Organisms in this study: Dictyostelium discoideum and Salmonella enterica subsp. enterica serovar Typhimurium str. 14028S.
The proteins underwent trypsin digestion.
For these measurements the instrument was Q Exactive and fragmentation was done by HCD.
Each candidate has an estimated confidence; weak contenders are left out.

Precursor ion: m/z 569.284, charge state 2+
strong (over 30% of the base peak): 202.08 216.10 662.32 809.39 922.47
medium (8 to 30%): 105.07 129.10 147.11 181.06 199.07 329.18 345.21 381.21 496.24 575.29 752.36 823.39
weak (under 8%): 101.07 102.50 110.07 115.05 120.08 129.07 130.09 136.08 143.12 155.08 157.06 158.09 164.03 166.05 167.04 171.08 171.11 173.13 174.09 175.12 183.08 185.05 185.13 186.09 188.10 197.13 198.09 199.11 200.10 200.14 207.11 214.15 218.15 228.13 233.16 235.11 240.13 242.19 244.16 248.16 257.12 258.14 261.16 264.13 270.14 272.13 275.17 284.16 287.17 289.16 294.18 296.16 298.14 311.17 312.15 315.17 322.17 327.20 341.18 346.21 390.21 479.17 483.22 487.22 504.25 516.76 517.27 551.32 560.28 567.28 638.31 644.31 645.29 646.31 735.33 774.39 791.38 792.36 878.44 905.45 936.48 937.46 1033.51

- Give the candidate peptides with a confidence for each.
  SQIFSANTNR
Reliability: 99%

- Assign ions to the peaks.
  y1 +R at 175.12; y2 +N at 289.16; y3 +T at 390.21; y4 +N at 504.25; y5 +A at 575.29; y6 +S at 662.32; y7 +F at 809.39; y8 +I at 922.47; b2 +SQ at 216.10; b3 +I at 329.18; y1-NH3 at 158.09; y2-NH3 at 272.13; y4-NH3 at 487.22; y6-H2O at 644.31; y6-NH3 at 645.29; y7-H2O at 791.38; y7-NH3 at 792.36; y8-NH3 at 905.45; y9-NH3 at 1033.51; y9-H2O++ at 516.76; b2-H2O at 198.09; b2-NH3 at 199.07; b3-H2O at 311.17; b3-NH3 at 312.15; a2 at 188.10; precursor-H2O++ at 560.28; internal-AN at 186.09; internal-FS-CO at 207.11; internal-IF-CO at 233.16; internal-FS at 235.11; internal-IF at 261.16; immonium Q at 101.07; immonium F at 120.08

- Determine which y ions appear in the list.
  y1, y2, y3, y4, y5, y6, y7 and y8.

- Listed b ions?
  b2 and b3.

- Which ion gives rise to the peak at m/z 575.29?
  The ion observed at m/z 575.29 is y5. It represents the last 5 residues (ANTNR), charge 1+.

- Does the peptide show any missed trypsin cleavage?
  No site was missed.